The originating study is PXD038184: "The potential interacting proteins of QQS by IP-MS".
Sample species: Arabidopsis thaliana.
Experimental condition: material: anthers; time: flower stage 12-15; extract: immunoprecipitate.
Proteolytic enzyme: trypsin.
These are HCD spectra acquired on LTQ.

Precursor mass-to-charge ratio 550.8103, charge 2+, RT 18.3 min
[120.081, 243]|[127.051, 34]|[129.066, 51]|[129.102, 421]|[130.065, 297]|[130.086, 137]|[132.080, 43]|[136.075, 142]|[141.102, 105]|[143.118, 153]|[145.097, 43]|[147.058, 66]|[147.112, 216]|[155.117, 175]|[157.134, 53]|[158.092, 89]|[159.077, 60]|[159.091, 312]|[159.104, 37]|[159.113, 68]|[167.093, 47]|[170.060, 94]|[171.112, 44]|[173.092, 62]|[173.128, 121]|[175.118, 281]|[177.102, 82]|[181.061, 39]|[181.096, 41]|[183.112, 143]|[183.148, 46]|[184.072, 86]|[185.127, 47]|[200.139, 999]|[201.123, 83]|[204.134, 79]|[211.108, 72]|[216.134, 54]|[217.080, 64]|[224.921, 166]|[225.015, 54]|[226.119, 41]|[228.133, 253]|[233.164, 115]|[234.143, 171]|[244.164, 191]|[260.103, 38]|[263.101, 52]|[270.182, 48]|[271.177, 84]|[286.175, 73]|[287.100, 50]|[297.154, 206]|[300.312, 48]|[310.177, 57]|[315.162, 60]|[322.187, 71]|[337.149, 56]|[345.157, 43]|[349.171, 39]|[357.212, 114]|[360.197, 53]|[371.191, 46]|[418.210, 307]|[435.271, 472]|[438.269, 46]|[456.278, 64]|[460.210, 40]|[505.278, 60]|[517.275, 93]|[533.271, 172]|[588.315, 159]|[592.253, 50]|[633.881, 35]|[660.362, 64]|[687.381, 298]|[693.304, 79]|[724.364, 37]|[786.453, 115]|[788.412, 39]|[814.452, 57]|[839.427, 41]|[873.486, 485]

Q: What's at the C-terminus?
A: K, that is, lysine.

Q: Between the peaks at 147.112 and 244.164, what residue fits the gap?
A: Gap 97.052: proline (P), residue mass 97.053.

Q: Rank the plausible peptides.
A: NISVVAVC[Propionamide]PK [high, 90%]

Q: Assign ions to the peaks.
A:
mz,ion
147.112,y1 +K
244.164,y2 +P
418.210,y3 +C[Propionamide]
517.275,y4 +V
588.315,y5 +A
687.381,y6 +V
786.453,y7 +V
873.486,y8 +S
228.133,b2 +NI
315.162,b3 +S
129.102,y1-H2O
130.086,y1-NH3
211.108,b2-NH3
297.154,b3-H2O
200.139,a2
270.182,int VVA
286.175,int SVV
345.157,int AVC[Propionamide]
357.212,int SVVA

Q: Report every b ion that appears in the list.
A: b2 and b3.

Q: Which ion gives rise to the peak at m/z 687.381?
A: Ion: y6. m/z: 687.381. Corresponds to the last 6 residues (VAVCPK), charge 1+.

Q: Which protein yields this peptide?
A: Ketol-acid reductoisomerase, chloroplastic (At3g58610, Q05758), residues 237 to 246.